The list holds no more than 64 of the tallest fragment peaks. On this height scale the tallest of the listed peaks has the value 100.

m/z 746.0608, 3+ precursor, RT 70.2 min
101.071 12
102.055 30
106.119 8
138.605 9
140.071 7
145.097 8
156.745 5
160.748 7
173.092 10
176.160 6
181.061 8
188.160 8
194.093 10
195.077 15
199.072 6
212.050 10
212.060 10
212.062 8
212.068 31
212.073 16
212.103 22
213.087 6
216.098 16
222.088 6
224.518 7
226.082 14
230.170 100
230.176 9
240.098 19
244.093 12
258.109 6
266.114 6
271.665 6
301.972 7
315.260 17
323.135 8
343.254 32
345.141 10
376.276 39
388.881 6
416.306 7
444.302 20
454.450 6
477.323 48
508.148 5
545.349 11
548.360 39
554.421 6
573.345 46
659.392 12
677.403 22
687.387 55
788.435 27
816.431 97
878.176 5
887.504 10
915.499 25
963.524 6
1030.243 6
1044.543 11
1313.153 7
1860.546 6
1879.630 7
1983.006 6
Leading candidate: (tmt)-ITENEVEQTATNEATK(tmt)
Assignment confidence: firm, 99%
PTMs: a TMT 6/10/11-plex tag on the N-terminus and a TMT 6/10/11-plex tag on K16
Monoisotopic mass: 2235.1636 Da
Mass error: -1.4 ppm
Share of listed intensity explained: 72%
Bonds covered: 12 of 15
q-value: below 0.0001
Protein: AT07420p (Dmel\CG14480, Q7JWU9)
Measured neutral mass: 2235.161 Da
Fragment annotation: immonium Q = 101.071 | immonium E = 102.055 | int TA-CO = 145.097 | int TA = 173.092 | int TN = 216.098 | int EN-H2O = 226.082 | whole tag = 230.170 | int EQ-H2O = 240.098 | int EN = 244.093 | int EQ = 258.109 | a_1 = 315.260 | b_1 = 343.254 | int TEN = 345.141 | y_1 = 376.276 | a_2 = 416.306 | b_2 = 444.302 | y_2 = 477.323 | a_3 = 545.349 | y_3 = 548.360 | b_3 = 573.345 | y_4-H2O = 659.392 | y_4 = 677.403 | b_4 = 687.387 | a_5 = 788.435 | b_5 = 816.431 | a_6 = 887.504 | b_6 = 915.499 | y_7 = 963.524 | b_7 = 1044.543

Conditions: The sample is from Drosophila melanogaster. Conditions of this sample: material: whole embryos; time: 3-5 h after egg laying (post-MZT); extract: iPOND streptavidin pull-down of EdU-labelled nascent chromatin; multiplexed conditions: EdU pulse and thymidine chase replicates. Digestion was done with trypsin. Fragmentation was carried out by HCD.